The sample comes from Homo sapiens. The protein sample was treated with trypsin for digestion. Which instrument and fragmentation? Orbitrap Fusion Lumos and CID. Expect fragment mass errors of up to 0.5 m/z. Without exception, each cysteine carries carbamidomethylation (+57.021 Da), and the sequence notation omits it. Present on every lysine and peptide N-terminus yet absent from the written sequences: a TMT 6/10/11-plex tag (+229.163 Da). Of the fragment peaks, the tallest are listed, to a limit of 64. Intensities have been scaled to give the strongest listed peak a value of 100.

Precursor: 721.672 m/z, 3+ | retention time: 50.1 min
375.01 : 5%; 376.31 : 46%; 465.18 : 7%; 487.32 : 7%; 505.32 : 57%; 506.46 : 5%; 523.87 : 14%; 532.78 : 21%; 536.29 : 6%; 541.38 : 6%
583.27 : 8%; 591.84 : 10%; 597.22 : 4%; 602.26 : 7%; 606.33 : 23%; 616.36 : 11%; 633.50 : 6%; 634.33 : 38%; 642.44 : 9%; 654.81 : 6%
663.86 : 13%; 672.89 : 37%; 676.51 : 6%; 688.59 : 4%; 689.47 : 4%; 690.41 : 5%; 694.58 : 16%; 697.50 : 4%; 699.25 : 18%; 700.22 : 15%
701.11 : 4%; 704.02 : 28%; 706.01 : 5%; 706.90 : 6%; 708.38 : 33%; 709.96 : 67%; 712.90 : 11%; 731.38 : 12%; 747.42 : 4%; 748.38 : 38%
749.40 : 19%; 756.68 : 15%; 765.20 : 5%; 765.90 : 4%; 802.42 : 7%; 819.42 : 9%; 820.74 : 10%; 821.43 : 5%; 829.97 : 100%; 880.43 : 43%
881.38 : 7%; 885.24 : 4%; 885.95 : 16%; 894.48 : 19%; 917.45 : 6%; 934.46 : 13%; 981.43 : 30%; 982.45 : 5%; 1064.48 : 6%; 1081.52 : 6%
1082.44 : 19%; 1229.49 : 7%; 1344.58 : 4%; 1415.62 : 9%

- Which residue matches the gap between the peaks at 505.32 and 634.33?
  Observed 129.01, residue mass 129.04, matched to glutamate (E).

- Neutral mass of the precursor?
  In daltons, 2161.994, from (m/z − 1.00728) × 3.

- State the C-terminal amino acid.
  K (lysine).

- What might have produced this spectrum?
  QEDFMTTM[Oxidation]DANEEK
Assignment confidence: 99%

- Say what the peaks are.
  y1 +K	376.31
y2 +E	505.32
y3 +E	634.33
y4 +N	748.38
y5 +A	819.42
y6 +D	934.46
y7 +M[Oxidation]	1081.52
y7^2+	541.38
y8^2+ +T	591.84
y9^2+ +T	642.44
b3 +QED	602.26
b5 +FM	880.43
b6 +T	981.43
b7 +T	1082.44
b8 +M[Oxidation]	1229.49
b9 +D	1344.58
b9^2+	672.89
b10 +A	1415.62
b12^2+ +NE	829.97
y3-18	616.36
y5-17	802.42
y6-17	917.45
b8-18^2+	606.33
b9-18^2+	663.86
b12-18^2+	820.74
b4-18 or y4-17	731.38
b13^2+ or y13-18^2+	894.48
y2 M+1	506.46
b5 M+1	881.38
b6 M+1	982.45

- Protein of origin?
  Spectrin beta chain, non-erythrocytic 1 (SPTBN1, Q01082), residues 1211 to 1224.

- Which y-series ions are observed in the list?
  y1, y2, y3, y4, y5, y6, y7, y8 and y9.